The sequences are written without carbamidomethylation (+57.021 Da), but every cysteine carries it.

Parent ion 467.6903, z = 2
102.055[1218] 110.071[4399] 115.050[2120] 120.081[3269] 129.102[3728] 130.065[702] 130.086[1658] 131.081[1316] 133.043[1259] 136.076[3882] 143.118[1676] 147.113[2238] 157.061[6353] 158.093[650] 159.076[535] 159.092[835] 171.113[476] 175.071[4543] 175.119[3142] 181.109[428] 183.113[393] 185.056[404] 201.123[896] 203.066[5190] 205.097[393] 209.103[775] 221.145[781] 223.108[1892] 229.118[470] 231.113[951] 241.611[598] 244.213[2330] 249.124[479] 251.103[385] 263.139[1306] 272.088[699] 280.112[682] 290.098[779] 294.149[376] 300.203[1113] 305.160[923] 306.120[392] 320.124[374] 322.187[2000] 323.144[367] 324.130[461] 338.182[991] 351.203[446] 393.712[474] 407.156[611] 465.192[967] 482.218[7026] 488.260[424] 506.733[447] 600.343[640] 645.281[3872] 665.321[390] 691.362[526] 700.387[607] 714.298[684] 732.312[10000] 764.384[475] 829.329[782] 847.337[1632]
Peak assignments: 120.08: immonium F, 133.04: immonium C(cam), 136.08: immonium Y, 158.09: y1-NH3, 175.07: a2, 175.12: y1, 185.06: b2-H2O, 203.07: b2, 223.11: internal SY-CO, 251.10: internal SY, 272.09: b3-H2O, 290.10: b3, 305.16: y2-NH3, 322.19: y2, 323.14: y4++, 465.19: y3-NH3, 482.22: y3, 645.28: y4, 714.30: y5-H2O, 732.31: y5, 829.33: y6-H2O, 847.34: y6
Ranked matches: {"SDSYCFR": 0.99}
Elemental formula: C39H55N11O14S | Precursor error: +1.0 ppm | Explained intensity: 54% | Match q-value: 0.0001 | From protein: Tyrosine kinase, putative (EHI_138750, C4M4I1) | Location: 298-304 | Organism: Entamoeba histolytica | Precursor neutral mass: 933.366 Da | Order not shown by the fragments: none

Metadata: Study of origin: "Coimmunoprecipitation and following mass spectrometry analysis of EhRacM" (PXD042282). Organism(s): Entamoeba histolytica HM-1:IMSS. DSP crosslinking, anti-HA agarose immunoprecipitation, HA-peptide elution; SP3 cleanup, reduction/alkylation, on-bead trypsin digestion; nanoLC C18 reverse-phase, Orbitrap Fusion Lumos DDA with HCD; Mascot/Scaffold search. The sample: strain: HM-1:IMSS; material: trophozoites; genotype: HA-EhRacM overexpression; treatment: DSP crosslinking; medium: BIS medium; extract: anti-HA co-immunoprecipitation eluate. The proteins had been digested by trypsin. Instrument = Orbitrap Fusion Lumos.